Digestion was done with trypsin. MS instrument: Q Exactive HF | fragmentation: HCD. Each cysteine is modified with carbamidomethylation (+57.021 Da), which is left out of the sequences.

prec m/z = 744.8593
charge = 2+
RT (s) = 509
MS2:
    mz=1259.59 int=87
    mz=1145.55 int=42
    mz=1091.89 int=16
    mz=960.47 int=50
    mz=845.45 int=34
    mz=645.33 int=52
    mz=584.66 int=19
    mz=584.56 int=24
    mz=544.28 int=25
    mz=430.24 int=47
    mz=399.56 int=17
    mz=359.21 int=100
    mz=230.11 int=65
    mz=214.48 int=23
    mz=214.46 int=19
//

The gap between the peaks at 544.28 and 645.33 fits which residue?
Observed difference: 101.05. Matching residue: threonine (T). Residue mass: 101.05.

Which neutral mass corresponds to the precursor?
The expression (m/z − 1.00728) × 2 evaluates to 1487.704 Da.

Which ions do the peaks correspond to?
y3 +PSR (359.21) | y4 +A (430.24) | y5 +N (544.28) | y6 +T (645.33) | y7 +K[Lactyl] (845.45) | y8 +D (960.47) | y10 +GQ (1145.55) | y11 +N (1259.59) | b2 +TQ (230.11)

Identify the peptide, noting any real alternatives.
TQNGQDK[Lactyl]TNAPSR (90%)

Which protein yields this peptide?
Activity-dependent neuroprotector homeobox protein (ADNP, Q9H2P0), residues 693 to 705.

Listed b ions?
b2.

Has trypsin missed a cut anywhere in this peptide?
Zero missed sites.